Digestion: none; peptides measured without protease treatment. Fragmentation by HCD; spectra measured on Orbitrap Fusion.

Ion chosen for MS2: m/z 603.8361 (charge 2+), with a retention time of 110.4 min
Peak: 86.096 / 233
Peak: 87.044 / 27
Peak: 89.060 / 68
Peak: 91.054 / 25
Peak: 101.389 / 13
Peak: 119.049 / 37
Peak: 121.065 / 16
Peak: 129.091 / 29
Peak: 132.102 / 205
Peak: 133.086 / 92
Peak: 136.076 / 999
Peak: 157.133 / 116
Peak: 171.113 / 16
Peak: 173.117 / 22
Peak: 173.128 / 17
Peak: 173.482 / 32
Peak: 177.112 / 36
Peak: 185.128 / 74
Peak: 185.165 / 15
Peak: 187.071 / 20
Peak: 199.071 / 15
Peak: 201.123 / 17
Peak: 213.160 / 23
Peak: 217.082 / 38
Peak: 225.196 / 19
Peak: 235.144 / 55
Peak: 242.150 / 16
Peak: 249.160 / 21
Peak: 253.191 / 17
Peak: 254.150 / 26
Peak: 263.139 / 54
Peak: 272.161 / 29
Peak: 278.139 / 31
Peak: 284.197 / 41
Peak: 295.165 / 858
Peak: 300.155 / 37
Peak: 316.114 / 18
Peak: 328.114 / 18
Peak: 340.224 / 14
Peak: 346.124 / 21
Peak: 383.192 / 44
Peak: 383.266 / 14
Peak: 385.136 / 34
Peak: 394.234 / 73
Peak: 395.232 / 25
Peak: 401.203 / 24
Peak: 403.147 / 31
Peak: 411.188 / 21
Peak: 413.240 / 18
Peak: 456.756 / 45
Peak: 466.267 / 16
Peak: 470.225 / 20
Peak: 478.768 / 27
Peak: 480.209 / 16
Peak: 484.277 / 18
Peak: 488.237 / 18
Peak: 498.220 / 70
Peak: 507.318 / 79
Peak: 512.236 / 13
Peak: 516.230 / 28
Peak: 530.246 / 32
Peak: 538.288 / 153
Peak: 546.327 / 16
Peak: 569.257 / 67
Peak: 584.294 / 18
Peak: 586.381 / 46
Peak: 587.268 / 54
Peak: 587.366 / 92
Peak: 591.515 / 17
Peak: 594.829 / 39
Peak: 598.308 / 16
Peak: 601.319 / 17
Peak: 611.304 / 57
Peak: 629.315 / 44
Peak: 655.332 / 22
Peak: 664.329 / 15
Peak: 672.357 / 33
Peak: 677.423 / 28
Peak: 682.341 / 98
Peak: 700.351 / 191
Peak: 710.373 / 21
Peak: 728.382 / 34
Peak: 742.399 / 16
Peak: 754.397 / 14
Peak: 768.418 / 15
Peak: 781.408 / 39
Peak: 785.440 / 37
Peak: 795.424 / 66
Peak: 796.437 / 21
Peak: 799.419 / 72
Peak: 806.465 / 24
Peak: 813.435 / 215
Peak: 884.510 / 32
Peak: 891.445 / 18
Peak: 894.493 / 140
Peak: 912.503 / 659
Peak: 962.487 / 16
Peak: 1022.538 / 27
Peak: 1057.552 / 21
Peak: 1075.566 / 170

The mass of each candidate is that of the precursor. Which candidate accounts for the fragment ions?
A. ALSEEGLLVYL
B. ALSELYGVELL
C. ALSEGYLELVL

Option A: ALSEEGLLVYL. Totals of matched b and y ions: 16 for A, 8 for B and 8 for C.

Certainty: firm
Ion assignments: 86.096 -> L/I immonium; 132.102 -> y1; 136.076 -> Y immonium; 157.133 -> a2; 171.113 -> internal-GL; 173.128 -> internal-LS-CO; 185.128 -> b2; 185.165 -> internal-LV-CO; 187.071 -> internal-EG; 199.071 -> internal-SE-H2O; 201.123 -> internal-LS; 213.160 -> internal-LV; 217.082 -> internal-SE; 235.144 -> internal-VY-CO; 254.150 -> b3-H2O; 263.139 -> internal-VY; 272.161 -> b3; 284.197 -> internal-GLL; 295.165 -> y2; 300.155 -> internal-EGL; 316.114 -> internal-EEG; 328.114 -> internal-SEE-H2O; 346.124 -> internal-SEE; 383.192 -> b4-H2O; 383.266 -> internal-GLLV; 394.234 -> y3; 401.203 -> b4; 403.147 -> internal-SEEG; 413.240 -> internal-EGLL; 507.318 -> y4; 512.236 -> b5-H2O; 530.246 -> b5; 569.257 -> b6-H2O; 587.268 -> b6; 594.829 -> precursor-H2O 2+; 672.357 -> a7; 677.423 -> y6; 682.341 -> b7-H2O; 700.351 -> b7; 785.440 -> a8; 795.424 -> b8-H2O; 806.465 -> y7; 813.435 -> b8; 884.510 -> a9; 894.493 -> b9-H2O; 912.503 -> b9; 1022.538 -> y9; 1057.552 -> b10-H2O; 1075.566 -> b10